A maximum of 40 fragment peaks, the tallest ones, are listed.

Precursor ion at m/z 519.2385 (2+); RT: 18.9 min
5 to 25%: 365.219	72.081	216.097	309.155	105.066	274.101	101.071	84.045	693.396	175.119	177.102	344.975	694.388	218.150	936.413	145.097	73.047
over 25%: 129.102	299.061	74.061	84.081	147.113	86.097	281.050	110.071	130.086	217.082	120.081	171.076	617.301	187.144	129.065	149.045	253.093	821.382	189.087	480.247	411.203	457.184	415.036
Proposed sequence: TDGFHDFAK
ID confidence: 99%
Theoretical neutral mass: 1036.4614 Da; Error: +1.0 ppm; Share of listed intensity explained: 57%; Bonds covered: 8 of 8; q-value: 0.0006; Protein's organism: Pseudoramibacter alactolyticus; Precursor neutral mass: 1036.462 Da
Interpreted peaks: 129.102 is y1-H2O, 74.061 is a1, 84.081 is Imm-K-NH3, 147.113 is y1, 110.071 is Imm-H, 130.086 is y1-NH3, 217.082 is b2, 120.081 is Imm-F, 617.301 is y5, 253.093 is HD internal, 821.382 is y7, 189.087 is a2, 480.247 is y4, 411.203 is y7++, 457.184 is DGFH internal, 365.219 is y3, 309.155 is y5++, 274.101 is b3, 218.150 is y2, 936.413 is y8

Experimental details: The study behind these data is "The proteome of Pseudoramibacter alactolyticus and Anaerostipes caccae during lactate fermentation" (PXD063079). Species in the dataset: Anaerostipes caccae and Pseudoramibacter alactolyticus. Digestion was done with trypsin. Acquisition: HCD on Q Exactive.